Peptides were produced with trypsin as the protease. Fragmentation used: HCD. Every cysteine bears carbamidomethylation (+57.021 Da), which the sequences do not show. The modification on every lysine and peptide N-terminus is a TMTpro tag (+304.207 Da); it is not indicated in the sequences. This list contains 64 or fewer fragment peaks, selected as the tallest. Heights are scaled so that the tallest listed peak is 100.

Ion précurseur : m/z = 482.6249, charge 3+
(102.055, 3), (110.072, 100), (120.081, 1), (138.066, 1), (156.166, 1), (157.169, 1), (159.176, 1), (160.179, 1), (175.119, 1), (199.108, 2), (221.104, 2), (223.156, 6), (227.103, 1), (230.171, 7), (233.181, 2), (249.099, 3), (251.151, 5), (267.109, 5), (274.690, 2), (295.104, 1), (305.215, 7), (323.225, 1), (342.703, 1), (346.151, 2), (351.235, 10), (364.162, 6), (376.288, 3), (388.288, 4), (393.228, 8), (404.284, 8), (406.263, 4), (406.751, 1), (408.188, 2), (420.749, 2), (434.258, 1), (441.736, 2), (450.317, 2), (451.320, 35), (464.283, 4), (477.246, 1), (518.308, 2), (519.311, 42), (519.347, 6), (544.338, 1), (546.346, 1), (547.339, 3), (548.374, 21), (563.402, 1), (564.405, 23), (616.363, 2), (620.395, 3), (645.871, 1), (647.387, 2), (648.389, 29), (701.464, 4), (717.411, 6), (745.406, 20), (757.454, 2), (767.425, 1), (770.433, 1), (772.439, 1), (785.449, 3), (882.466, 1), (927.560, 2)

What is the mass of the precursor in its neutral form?
1444.853 Da, which is the difference m/z − 1.00728 multiplied by 3.

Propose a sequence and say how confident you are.
#1 VDPEHLK	high, 99%

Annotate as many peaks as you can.
ion	m/z
y(1)	451.32
y(2)	564.41
y(3)	701.46
y(3)(2+)	351.24
y(5)	927.56
y(5)(2+)	464.28
b(1)	404.28
b(2)	519.31
b(3)	616.36
b(4)	745.41
b(5)	882.47
b(5)(2+)	441.74
y(4)-18(2+)	406.75
a(1)	376.29
a(4)	717.41
internal PE-28	199.11
internal HL-28	223.16
internal PE	227.10
internal EH-18	249.10
internal HL	251.15
internal EH	267.11
internal PEH-18	346.15
internal PEH	364.16
internal PEHL	477.25
E immonium	102.06
H immonium	110.07
whole tag	305.22

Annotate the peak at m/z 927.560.
At m/z 927.560 the ion is y(5), which denotes the last 5 residues (PEHLK), charge 1+.